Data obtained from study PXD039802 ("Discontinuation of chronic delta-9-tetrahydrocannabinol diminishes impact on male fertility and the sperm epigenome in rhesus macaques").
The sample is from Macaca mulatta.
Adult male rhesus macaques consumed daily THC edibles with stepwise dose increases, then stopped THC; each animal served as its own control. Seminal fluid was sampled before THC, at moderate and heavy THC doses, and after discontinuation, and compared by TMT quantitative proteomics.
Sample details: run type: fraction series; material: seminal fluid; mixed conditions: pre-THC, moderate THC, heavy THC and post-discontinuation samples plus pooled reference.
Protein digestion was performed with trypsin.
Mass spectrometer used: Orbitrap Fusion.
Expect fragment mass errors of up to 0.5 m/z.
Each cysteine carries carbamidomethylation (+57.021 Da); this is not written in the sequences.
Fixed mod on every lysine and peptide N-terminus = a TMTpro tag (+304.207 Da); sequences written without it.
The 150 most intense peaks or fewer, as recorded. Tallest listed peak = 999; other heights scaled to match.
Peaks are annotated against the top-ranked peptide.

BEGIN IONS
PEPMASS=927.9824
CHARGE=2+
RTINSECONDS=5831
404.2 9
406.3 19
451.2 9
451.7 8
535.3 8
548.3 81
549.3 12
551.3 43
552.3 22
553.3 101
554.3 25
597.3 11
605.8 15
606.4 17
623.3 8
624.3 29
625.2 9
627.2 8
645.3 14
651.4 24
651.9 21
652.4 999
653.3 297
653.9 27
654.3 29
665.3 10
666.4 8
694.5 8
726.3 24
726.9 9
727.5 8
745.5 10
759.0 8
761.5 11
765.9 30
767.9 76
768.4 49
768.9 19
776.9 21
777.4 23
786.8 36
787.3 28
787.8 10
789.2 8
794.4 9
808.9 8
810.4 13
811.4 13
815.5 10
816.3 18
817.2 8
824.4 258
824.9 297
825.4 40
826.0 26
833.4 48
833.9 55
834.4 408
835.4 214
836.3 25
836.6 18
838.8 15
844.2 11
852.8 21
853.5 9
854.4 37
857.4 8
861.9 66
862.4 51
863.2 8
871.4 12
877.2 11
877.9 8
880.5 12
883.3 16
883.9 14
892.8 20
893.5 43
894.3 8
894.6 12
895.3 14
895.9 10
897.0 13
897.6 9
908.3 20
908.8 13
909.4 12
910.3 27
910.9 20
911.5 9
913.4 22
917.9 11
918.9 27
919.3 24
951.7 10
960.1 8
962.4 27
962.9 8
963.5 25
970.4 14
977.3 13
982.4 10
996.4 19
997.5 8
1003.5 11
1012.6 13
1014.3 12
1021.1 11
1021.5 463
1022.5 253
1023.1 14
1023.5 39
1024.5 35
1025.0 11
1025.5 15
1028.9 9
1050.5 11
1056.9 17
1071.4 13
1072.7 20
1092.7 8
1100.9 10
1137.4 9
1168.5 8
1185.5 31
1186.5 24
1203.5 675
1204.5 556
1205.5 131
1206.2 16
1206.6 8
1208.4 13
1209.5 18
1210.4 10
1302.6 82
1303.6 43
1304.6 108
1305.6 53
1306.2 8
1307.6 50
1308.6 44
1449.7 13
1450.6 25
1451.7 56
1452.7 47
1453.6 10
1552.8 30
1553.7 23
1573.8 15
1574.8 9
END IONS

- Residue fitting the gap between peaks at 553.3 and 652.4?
  The difference is 99.1, which corresponds to valine (V), residue mass 99.1.

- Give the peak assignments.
  y5 at 551.3 | y8 +PGE at 834.4 | y9 +Q at 962.4 | y12 +PGS at 1203.5 | y13 +V at 1302.6 | b2 +TF at 553.3 | b3 +V at 652.4 | b6 +PGS at 893.5 | b7 +Q at 1021.5 | b10 +PGE at 1304.6 | b11 +F at 1451.7 | b12 +T at 1552.8 | y12-H2O at 1185.5 | a3 at 624.3 | p-H2O 2+ at 918.9 | b2 M+1 at 554.3 | b3 M+1 at 653.3 | y8 M+1 at 835.4 | b6 M+1 at 894.3 | b7 M+1 at 1022.5 | y12 M+1 at 1204.5 | y13 M+1 at 1303.6 | b10 M+1 at 1305.6 | b11 M+1 at 1452.7 | b12 M+1 at 1553.7

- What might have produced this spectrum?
  TFVPGSQPGEFTLGN (prob. 0.99)

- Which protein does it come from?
  Lipocalin 2 (LCN2, H9H4D4), residues 141 to 155 (other genes whose proteins hold it: 1).

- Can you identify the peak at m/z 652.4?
  That's b3 at m/z 652.4, in other words the first 3 residues (TFV), charge 1+.

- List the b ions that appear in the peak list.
  b2, b3, b6, b7, b10, b11 and b12.